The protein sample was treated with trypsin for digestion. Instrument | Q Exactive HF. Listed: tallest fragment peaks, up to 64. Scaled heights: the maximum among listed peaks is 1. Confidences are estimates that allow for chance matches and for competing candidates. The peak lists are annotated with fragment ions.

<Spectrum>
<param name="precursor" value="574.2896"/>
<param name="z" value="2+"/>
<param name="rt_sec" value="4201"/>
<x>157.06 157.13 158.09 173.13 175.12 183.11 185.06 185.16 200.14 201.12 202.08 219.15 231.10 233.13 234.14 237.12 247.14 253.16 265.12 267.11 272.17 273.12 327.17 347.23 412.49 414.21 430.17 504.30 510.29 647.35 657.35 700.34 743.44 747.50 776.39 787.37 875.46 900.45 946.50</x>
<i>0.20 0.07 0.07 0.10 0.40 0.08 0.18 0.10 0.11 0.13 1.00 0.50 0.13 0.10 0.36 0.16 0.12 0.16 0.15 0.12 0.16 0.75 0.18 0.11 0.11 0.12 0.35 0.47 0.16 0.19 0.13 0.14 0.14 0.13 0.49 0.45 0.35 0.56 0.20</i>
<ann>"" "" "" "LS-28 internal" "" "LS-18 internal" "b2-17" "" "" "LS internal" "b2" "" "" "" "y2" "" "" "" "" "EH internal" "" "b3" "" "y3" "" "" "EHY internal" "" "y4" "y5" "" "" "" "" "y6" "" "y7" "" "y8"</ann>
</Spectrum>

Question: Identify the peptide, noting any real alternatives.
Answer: SNAVEHYLSK
Confidence: 0.99
Alternative assignments: none

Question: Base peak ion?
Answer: m/z: 202.08 | Ion: b2 | Description: the first 2 residues (SN), charge 1+